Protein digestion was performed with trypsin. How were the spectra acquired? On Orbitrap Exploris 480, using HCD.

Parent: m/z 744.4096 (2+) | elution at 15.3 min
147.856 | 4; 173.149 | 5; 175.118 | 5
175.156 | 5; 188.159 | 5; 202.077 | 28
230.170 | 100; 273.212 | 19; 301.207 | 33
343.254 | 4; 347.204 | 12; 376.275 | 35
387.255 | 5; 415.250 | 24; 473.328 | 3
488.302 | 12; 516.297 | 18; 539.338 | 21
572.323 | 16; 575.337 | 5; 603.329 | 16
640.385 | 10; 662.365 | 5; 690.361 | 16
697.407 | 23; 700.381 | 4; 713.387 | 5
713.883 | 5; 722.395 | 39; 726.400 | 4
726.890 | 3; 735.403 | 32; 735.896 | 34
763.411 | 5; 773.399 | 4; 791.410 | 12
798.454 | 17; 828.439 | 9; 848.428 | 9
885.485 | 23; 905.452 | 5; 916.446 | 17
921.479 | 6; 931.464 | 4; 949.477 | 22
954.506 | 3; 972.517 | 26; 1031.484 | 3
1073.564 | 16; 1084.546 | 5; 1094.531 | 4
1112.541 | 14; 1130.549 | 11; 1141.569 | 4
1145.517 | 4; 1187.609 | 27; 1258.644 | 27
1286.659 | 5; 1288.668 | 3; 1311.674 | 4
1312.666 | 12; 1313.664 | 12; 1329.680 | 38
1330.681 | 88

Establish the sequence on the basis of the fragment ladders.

The precursor ion at m/z 744.4096 carries charge 2+, so its neutral mass is 1486.805 Da.

Series: y; read from: C-terminus; start: water plus a proton (19.018):
y1 376.275: +357.257 = K(+229.16)
y2 539.338: +163.063 = Y
y3 640.385: +101.047 = T
y4 697.407: +57.022 = G
y5 798.454: +101.047 = T
y6 885.485: +87.031 = S
y7 972.517: +87.032 = S
y8 1073.564: +101.047 = T
y9 1187.609: +114.045 = N
From the final y ion to the whole peptide (MH+): 300.20 = A with the terminal +229.16

b ladder (N-terminus first), start = proton (1.007):
b1 301.207: +300.200 = A with the terminal +229.16
b2 415.250: +114.043 = N
b3 516.297: +101.047 = T
b4 603.329: +87.032 = S
b5 690.361: +87.032 = S
b6 791.410: +101.049 = T
b7 848.428: +57.018 = G
b8 949.477: +101.049 = T
b9 1112.541: +163.064 = Y
Gap between the last b ion and the whole peptide (MH+, less water): 357.26 = K(+229.16)

Matched to (tmt)-ANTSSTGTYK(tmt), 1486.803 Da calc.

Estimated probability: 0.99
Ion assignments: 376.275 is y1, 539.338 is y2, 640.385 is y3, 697.407 is y4, 798.454 is y5, 885.485 is y6, 972.517 is y7, 1073.564 is y8, 1187.609 is y9, 301.207 is b1, 415.250 is b2, 516.297 is b3, 603.329 is b4, 690.361 is b5, 791.410 is b6, 848.428 is b7, 949.477 is b8, 1112.541 is b9, 954.506 is y7-H2O, 773.399 is b6-H2O, 931.464 is b8-H2O, 1094.531 is b9-H2O, 273.212 is a1, 387.255 is a2, 488.302 is a3, 575.337 is a4, 662.365 is a5, 763.411 is a6, 921.479 is a8, 1084.546 is a9, 735.403 is prec-H2O^2, 735.896 is prec-NH3^2, 230.170 is intact tag